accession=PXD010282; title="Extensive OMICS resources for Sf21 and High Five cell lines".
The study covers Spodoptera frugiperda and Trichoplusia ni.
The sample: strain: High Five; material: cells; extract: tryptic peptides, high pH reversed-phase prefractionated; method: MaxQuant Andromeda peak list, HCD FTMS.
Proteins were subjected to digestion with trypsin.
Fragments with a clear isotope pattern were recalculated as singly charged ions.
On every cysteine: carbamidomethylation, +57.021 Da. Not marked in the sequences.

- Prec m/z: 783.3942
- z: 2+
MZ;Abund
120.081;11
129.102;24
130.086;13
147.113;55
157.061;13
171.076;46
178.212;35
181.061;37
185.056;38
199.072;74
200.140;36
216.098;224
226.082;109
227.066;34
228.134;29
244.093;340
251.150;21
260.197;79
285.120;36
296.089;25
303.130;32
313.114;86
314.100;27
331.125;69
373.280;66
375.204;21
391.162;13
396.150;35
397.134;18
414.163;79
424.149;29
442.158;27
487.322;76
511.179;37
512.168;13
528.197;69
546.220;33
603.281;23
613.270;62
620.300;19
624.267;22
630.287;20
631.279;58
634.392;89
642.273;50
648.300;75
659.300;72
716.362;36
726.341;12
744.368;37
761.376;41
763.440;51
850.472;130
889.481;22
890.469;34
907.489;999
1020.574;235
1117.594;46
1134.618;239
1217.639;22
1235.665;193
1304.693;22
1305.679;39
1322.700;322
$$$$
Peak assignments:
imm F: 120.08
y1-H2O: 129.10
y1-NH3: 130.09
y1: 147.11
int. NI-CO: 200.14
a2: 216.10
b2-H2O: 226.08
b2-NH3: 227.07
int. NI: 228.13
b2: 244.09
y2: 260.20
a3: 303.13
b3-H2O: 313.11
b3-NH3: 314.10
b3: 331.13
y3: 373.28
int. FNL: 375.20
int. EFN: 391.16
b4-H2O: 414.16
y4: 487.32
b5: 546.22
y5: 634.39
b6-NH3: 642.27
b6: 659.30
y6: 763.44
y7: 850.47
y8-H2O: 889.48
y8-NH3: 890.47
y8: 907.49
y9: 1020.57
y10-NH3: 1117.59
y10: 1134.62
y11: 1235.67
y12-H2O: 1304.69
y12-NH3: 1305.68
y12: 1322.70
Candidate: NESTNIGSEFNLLK
Conf.: 99%
Mods: none | Formula: C67H108N18O25 | Theoretical neutral mass: 1564.7733 Da | Mass error: +0.3 ppm | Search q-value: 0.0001 | Order not shown by the fragments: N1-E2